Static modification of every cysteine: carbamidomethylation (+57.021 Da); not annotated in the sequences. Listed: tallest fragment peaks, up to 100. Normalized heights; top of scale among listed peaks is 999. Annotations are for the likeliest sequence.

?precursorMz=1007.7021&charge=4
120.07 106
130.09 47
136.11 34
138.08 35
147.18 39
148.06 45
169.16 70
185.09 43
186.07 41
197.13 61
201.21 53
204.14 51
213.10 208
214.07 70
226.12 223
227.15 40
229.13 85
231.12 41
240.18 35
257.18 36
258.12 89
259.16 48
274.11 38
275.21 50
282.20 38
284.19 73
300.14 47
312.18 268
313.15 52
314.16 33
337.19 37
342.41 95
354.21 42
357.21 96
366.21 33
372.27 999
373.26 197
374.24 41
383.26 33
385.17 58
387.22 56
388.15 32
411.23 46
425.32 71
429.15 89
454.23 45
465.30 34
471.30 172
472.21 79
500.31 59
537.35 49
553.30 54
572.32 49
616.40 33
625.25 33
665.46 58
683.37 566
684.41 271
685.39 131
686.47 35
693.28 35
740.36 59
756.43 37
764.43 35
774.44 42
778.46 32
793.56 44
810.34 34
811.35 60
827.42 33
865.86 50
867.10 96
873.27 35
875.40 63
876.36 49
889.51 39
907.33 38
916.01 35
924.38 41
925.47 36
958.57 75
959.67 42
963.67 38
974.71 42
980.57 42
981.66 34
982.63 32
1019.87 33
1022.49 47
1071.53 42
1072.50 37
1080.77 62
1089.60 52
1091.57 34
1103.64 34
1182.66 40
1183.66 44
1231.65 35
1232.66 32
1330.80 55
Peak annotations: -
Assignment: none found
Precursor neutral mass: 4026.779 Da

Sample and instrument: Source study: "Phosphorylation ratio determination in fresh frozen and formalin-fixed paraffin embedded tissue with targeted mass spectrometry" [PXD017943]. Sample from Homo sapiens. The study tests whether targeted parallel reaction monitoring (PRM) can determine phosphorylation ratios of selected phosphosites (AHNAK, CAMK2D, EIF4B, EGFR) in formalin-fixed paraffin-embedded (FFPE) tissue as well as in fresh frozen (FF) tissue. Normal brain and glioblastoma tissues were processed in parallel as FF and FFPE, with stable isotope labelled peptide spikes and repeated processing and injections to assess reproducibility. Acquisition was done on Orbitrap Fusion Lumos. Fragment tolerance: 0.5 m/z.